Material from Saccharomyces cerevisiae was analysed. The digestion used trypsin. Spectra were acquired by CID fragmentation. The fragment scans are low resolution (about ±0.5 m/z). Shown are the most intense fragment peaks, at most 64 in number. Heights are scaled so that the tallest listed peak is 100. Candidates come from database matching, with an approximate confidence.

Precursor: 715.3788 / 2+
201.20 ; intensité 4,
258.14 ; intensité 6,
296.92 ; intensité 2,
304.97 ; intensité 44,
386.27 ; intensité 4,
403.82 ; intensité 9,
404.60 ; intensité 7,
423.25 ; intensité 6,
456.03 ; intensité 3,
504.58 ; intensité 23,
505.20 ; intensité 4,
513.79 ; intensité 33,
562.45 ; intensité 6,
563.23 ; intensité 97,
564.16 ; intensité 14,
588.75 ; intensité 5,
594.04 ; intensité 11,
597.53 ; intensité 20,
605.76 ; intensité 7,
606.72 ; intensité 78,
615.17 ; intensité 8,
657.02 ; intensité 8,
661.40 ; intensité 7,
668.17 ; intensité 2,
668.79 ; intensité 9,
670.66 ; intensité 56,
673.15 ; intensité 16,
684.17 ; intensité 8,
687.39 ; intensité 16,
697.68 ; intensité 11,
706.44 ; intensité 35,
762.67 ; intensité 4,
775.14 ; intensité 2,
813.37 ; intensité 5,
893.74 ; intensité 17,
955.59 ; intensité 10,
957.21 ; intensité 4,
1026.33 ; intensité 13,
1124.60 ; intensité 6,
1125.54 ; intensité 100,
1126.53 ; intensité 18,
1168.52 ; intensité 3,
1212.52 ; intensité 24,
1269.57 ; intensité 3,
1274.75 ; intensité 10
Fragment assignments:
- y3, 304.97
- y4, 403.82
- b3, 668.17
- b6, 955.59
- b7, 1026.33
- b8, 1125.54
- b9, 1212.52
- y4-H2O, 386.27
- y7-H2O, 615.17
- precursor-H2O^2, 706.44
- b8 13C, 1126.53
Proposed peptides:
1) [+304.2054]-SYIEGTAVSQA (almost certain)
PTMs: an iTRAQ 8-plex tag on the N-terminus | Calculated monoisotopic mass: 1428.7403 Da | Share of listed intensity explained: 34% | Bond coverage: 5 of 10 | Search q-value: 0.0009 | Source protein: Elongation factor 1-beta (EFB1, P32471) | Specificity: one end was not made by the enzyme | Order not shown by the fragments: S1-I3, E4-T6, Q10-A11